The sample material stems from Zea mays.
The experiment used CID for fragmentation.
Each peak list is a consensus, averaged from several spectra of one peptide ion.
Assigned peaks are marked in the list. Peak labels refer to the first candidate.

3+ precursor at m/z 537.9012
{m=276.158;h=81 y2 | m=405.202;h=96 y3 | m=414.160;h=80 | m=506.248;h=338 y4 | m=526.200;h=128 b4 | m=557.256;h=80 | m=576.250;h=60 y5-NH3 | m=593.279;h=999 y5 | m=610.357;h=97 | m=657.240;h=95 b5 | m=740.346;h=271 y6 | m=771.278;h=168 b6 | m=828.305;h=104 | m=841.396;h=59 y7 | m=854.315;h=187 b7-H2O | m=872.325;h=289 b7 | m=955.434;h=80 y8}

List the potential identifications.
{"C(+57.02)LDHMNTFSTETR": "almost certain"}

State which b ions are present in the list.
b4, b5, b6 and b7.

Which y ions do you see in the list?
y2, y3, y4, y5, y6, y7 and y8.

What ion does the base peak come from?
mz=593.279; ion=y5; description=the last 5 residues (STETR), charge 1+

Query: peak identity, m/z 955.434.
The peak at m/z 955.434 belongs to y8, i.e. the last 8 residues (NTFSTETR), charge 1+.